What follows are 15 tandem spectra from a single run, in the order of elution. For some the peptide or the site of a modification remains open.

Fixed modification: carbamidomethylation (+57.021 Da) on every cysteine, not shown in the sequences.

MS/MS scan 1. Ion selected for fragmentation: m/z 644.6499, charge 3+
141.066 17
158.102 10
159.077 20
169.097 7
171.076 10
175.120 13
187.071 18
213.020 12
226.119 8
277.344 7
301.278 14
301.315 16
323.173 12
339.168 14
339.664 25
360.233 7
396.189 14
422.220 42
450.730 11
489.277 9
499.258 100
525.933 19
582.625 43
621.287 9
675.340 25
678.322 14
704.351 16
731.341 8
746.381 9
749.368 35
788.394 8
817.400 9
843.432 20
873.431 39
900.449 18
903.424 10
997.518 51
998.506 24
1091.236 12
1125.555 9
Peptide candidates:
1. GEP[Oxidation]GPAGPQGAPGPAGEEGKR (confidence 70%)
2. anything else (confidence 30%)
Fragment annotation: 175.120: y1, 360.233: y3, 489.277: y4, 675.340: y6, 746.381: y7, 843.432: y8, 422.220: y8^2, 900.449: y9, 450.730: y9^2, 997.518: y10, 499.258: y10^2, 1125.555: y12, 704.351: y15^2, 788.394: y17^2, 873.431: y19^2, 582.625: y19^3, 187.071: b2, 159.077: a2, 169.097: int. PA, 171.076: int. P[Oxidation]G, 226.119: int. PQ, 323.173: int. PAGP, 339.168: int. P[Oxidation]GPA, 396.189: int. P[Oxidation]GPAG

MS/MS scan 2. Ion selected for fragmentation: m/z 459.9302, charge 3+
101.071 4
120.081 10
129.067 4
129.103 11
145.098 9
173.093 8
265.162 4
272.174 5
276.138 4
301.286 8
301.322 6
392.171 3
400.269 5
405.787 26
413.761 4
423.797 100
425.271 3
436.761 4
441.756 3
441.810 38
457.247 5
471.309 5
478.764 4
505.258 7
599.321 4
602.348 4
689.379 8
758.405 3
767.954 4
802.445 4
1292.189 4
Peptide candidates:
1. KTAFQISMAKPR (confidence 98%)
Mods: none
Calculated mass: 1376.7598 Da
Mass error: +6.5 ppm
Fragment annotation: 272.174: y2, 400.269: y3, 471.309: y4, 602.348: y5, 689.379: y6, 101.071: imm Q, 120.081: imm F

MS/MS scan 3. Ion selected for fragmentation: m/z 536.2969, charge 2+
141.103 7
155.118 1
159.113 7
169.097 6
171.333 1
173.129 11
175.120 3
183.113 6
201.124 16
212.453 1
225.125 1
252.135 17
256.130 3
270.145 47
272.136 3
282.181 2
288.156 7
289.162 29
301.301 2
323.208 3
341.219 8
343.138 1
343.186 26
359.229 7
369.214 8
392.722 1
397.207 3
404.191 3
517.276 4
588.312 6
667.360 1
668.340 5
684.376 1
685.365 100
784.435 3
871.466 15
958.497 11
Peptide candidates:
1. ISSVPAIN[Deamidated]NR (confidence 99%)
Mods: deamidation on N8
Calculated mass: 1070.5720 Da
Mass error: +6.7 ppm
Fragment annotation: 175.120: y1, 289.162: y2, 404.191: y3, 517.276: y4, 588.312: y5, 685.365: y6, 343.186: y6^2, 784.435: y7, 392.722: y7^2, 871.466: y8, 958.497: y9, 201.124: b2, 288.156: b3, 272.136: y2-17, 668.340: y6-17, 183.113: b2-18, 270.145: b3-18, 369.214: b4-18, 173.129: a2, 141.103: int. PA-28, 169.097: int. PA, 282.181: int. PAI, 397.207: int. PAIN[Deamidated]

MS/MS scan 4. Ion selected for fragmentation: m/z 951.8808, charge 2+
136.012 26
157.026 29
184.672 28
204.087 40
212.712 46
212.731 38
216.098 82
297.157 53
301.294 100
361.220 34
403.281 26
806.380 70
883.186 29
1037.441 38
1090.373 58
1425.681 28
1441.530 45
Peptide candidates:
1. NTVM[Oxidation]ECDACGMQQ[Deamidated]SVR (confidence 55%)
2. NTVM[Oxidation]ECDACGMQ[Deamidated]QSVR (confidence 30%)
These differ only in where the modification sits.
Fragment annotation, assuming the first: 361.220: y3, 806.380: y7, 1037.441: y9, 1441.530: y12, 216.098: b2, 297.157: b3-18

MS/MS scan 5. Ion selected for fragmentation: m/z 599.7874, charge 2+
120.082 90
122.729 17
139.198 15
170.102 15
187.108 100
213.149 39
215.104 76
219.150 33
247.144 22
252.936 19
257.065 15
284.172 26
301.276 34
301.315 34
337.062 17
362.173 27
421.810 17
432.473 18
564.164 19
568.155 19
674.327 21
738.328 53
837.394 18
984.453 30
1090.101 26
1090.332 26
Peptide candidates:
1. DVFVSM[Oxidation]GYHK (confidence 65%)
2. anything else (confidence 35%)
Fragment annotation: 284.172: y2, 738.328: y6, 837.394: y7, 984.453: y8, 215.104: b2, 362.173: b3, 674.327: y6-64, 187.108: a2, 219.150: int. VF-28, 247.144: int. VF, 120.082: imm F

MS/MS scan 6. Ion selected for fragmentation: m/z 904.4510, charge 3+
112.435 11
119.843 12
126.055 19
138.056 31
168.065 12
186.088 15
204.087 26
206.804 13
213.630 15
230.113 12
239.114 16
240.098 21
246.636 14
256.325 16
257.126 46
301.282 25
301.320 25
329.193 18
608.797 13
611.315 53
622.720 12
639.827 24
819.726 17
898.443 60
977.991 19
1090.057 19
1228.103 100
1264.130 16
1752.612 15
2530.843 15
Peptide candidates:
1. QGAP[Oxidation]GASGDRGPP[Oxidation]GPVGPP[Oxidation]GLTGPAGEPGR (confidence 25%)
2. anything else (confidence 75%)
Fragment annotation: 329.193: y3, 611.315: y13^2, 639.827: y14^2, 1228.103: y27^2, 186.088: b2, 257.126: b3, 239.114: b3-18, 240.098: b3-17, 898.443: p-18^3

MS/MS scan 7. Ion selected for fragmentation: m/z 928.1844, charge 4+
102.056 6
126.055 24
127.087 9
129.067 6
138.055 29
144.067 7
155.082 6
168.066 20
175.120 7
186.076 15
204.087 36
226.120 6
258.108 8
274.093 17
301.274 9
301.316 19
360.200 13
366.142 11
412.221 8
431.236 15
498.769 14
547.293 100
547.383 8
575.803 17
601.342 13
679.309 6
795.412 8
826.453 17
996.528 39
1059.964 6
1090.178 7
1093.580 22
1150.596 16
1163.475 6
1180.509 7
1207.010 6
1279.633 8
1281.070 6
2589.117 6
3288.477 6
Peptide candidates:
1. AGEP[Oxidation]GLQGPAGPP[Oxidation]GEKGEP[Oxidation]GDDGPSGAEGPP[Oxidation]GPQGLAGQR (confidence 25%)
2. anything else (confidence 75%)
Fragment annotation: 175.120: y1, 360.200: y3, 431.236: y4, 601.342: y6, 826.453: y8, 996.528: y10, 498.769: y10^2, 1093.580: y11, 547.293: y11^2, 1150.596: y12, 575.803: y12^2, 1279.633: y13, 129.067: b2, 258.108: b3, 1059.964: b23^2, 1180.509: b26^2, 127.087: int. GP-28, 155.082: int. GP, 226.120: int. PQ, 412.221: int. P[Oxidation]GLQ, 102.056: imm E

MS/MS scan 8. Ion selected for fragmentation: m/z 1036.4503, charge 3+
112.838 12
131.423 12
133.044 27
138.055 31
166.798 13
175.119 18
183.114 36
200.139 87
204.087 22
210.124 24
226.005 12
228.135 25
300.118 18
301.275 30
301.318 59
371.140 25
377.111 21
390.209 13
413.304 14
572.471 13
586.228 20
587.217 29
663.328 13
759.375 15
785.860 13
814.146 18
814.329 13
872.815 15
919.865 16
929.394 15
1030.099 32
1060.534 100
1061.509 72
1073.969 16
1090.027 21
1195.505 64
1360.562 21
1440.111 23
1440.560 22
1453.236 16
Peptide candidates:
1. QVCTDINECETGQ[Deamidated]HNCVPNSVCINTR as its M+1 isotope (confidence 65%)
2. QVCTDIN[Deamidated]ECETGQHNCVPNSVCINTR as its M+1 isotope (confidence 25%)
Fragment annotation, assuming the first: 175.119: y1, 390.209: y3, 663.328: y5, 1060.534: y9, 785.860: y13^2, 1073.969: y18^2, 1195.505: y20^2, 1440.111: y24^2, 228.135: b2, 210.124: b2-18, 371.140: b3-17, 586.228: b5-18, 587.217: b5-17, 814.329: b7-17, 200.139: a2, 1030.099: p-18^3, 377.111: int. CTD, 133.044: imm C(cam)

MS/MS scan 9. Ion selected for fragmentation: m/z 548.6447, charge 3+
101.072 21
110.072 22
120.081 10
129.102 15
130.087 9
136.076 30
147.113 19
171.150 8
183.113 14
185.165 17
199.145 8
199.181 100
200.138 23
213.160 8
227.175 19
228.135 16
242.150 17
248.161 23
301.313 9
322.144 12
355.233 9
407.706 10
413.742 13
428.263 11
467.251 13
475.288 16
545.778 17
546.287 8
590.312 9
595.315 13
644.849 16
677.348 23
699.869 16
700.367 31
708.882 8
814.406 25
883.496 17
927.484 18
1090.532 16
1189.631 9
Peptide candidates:
1. LLQVVYLHSN[Deamidated]NITK as its M+1 isotope (confidence 90%)
Mods: deamidation on N10
Calculated mass: 1641.9090 Da
Fragment annotation: 147.113: y1, 248.161: y2, 475.288: y4, 590.312: y5, 677.348: y6, 814.406: y7, 407.706: y7^2, 927.484: y8, 545.778: y9^2, 1189.631: y10, 595.315: y10^2, 644.849: y11^2, 708.882: y12^2, 227.175: b2, 355.233: b3, 129.102: y1-18, 130.087: y1-17, 699.869: y12-18^2, 700.367: y12-17^2, 199.181: a2, 171.150: int. VV-28, 199.145: int. VV, 200.138: int. QV-28, 228.135: int. QV, 242.150: int. LQ, 101.072: imm Q, 110.072: imm H, 136.076: imm Y

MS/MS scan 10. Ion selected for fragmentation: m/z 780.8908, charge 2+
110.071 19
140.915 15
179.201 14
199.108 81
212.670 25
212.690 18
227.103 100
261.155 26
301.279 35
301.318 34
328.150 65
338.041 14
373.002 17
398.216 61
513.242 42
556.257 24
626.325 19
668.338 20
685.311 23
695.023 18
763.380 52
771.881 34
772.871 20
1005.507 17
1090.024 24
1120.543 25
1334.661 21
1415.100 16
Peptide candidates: none found

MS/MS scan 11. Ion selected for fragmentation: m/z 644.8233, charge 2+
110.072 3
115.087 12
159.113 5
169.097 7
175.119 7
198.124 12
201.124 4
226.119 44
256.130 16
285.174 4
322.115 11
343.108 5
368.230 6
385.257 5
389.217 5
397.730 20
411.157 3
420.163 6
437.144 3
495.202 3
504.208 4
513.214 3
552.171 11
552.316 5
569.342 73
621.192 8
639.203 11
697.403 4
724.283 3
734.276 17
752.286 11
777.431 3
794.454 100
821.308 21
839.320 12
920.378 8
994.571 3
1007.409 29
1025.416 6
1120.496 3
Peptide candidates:
1. QACLNDGAQIAK (confidence 60%)
2. anything else (confidence 40%)
Fragment annotation: 201.124: y2-17, 343.108: b3-17

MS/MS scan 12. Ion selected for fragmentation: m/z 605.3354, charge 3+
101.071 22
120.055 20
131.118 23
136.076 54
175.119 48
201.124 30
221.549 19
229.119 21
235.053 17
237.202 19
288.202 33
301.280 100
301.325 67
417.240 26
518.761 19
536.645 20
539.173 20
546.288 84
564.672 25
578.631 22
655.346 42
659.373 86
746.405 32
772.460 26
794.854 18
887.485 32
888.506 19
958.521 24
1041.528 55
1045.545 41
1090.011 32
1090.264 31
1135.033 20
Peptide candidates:
1. IREQQLSAN[Deamidated]IIEELR as its M+1 isotope (confidence 90%)
Mods: deamidation on N9
Calculated mass: 1811.9741 Da
Fragment annotation: 175.119: y1, 288.202: y2, 417.240: y3, 546.288: y4, 659.373: y5, 772.460: y6, 887.485: y7, 958.521: y8, 1045.545: y9, 655.346: b5, 1041.528: b9, 201.124: int. LS, 229.119: int. N[Deamidated]I, 101.071: imm Q

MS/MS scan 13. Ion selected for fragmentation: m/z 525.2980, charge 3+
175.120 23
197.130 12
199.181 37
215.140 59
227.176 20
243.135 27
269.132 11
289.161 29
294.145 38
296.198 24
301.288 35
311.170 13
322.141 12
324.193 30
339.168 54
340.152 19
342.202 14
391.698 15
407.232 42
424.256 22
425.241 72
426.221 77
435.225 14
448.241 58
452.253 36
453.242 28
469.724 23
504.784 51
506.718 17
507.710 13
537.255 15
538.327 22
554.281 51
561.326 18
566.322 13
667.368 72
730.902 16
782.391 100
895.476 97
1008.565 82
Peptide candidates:
1. LEN[Ammonia-loss]LLLLDLQHNR (confidence 75%)
2. anything else (confidence 25%)
Fragment annotation: 175.120: y1, 289.161: y2, 426.221: y3, 554.281: y4, 667.368: y5, 782.391: y6, 391.698: y6^2, 895.476: y7, 448.241: y7^2, 1008.565: y8, 504.784: y8^2, 561.326: y9^2, 730.902: y12^2, 243.135: b2, 340.152: b3, 453.242: b4, 566.322: b5, 537.255: y4-17, 269.132: y4-17^2, 322.141: b3-18, 435.225: b4-18, 215.140: a2, 425.241: a4, 538.327: a5, 199.181: int. LL-28, 227.176: int. LL, 324.193: int. N[Ammonia-loss]LL, 342.202: int. LLD

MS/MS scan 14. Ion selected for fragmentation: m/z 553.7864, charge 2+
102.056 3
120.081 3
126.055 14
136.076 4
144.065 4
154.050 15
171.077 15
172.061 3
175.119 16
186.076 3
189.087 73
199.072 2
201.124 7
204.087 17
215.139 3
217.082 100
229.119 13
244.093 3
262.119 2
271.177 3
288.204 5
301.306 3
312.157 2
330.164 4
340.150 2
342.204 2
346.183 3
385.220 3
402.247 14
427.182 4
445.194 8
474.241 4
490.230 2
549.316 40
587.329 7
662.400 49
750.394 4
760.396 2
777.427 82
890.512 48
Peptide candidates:
1. ENLYLQGNR (confidence 80%)
2. anything else (confidence 20%)
Fragment annotation: 175.119: y1, 346.183: y3, 474.241: y4, 587.329: y5, 750.394: y6, 244.093: b2, 340.150: b3-17, 102.056: a1, 136.076: imm Y

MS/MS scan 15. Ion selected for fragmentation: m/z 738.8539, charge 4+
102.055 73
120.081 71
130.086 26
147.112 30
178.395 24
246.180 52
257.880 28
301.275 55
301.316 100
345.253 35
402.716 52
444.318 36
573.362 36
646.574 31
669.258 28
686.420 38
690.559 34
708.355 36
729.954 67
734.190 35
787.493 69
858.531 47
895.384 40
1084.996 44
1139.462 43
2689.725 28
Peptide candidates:
1. NDSGVYRCEVM[Oxidation]HGIEDSEATLEVVVK (confidence 90%)
Mods: oxidation on M11
Calculated mass: 2951.3641 Da
Mass error: +7.6 ppm
Fragment annotation: 147.112: y1, 246.180: y2, 345.253: y3, 444.318: y4, 573.362: y5, 787.493: y7, 858.531: y8, 130.086: y1-17, 102.055: imm E

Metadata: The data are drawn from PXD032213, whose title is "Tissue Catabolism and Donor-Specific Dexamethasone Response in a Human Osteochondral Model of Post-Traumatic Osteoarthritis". Sample source (organism): Homo sapiens. Experimental condition: material: articular cartilage; clinical group: normal (Collins grade 0-1); treatment: no treatment; time: 21 days culture; medium: low-glucose phenol red-free DMEM. Proteolytic enzyme: trypsin. The mass spectrometer used was Q Exactive HF-X, with HCD as the fragmentation method.